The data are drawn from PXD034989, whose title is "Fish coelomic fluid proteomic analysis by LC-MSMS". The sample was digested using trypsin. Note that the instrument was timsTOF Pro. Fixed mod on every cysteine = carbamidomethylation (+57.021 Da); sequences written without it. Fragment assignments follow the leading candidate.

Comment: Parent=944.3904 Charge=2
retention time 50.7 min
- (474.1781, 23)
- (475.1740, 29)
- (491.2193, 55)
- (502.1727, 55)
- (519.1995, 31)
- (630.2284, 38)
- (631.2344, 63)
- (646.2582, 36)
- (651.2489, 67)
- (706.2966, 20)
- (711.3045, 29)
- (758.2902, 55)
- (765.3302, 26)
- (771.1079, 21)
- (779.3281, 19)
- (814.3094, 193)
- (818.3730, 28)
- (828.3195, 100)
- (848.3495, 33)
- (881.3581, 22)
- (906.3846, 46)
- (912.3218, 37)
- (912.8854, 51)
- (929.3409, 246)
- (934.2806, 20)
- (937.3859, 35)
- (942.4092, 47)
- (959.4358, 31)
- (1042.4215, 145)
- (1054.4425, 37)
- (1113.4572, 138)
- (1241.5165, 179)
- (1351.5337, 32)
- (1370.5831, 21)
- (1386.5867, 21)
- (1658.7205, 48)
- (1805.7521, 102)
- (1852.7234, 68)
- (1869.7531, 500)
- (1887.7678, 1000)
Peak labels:
491.2193  y4
651.2489  y5 +C
814.3094  y6 +Y
929.3409  y7 +D
1042.4215  y8 +L
1113.4572  y9 +A
1241.5165  y10 +Q
519.1995  b4
959.4358  b8
502.1727  b4-17
630.2284  b5-17
758.2902  b6-17
942.4092  b8-17
1887.7678  parent
Leading candidate: QM(+15.99)GWQQALDYCNSDR
Certainty: very strong, 99%
PTMs: oxidation on M2; Formula: C77H114N24O28S2; Monoisotopic mass: 1886.7676 Da; Explained intensity: 61%; Cleavages seen: 8 of 14; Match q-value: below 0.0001; Protein match: Snaclec 1 (LOC106578890, A0A1S3NEN6); Observed mass: 1886.766 Da; Residues the ladder does not order: Q1-W4, N12-R15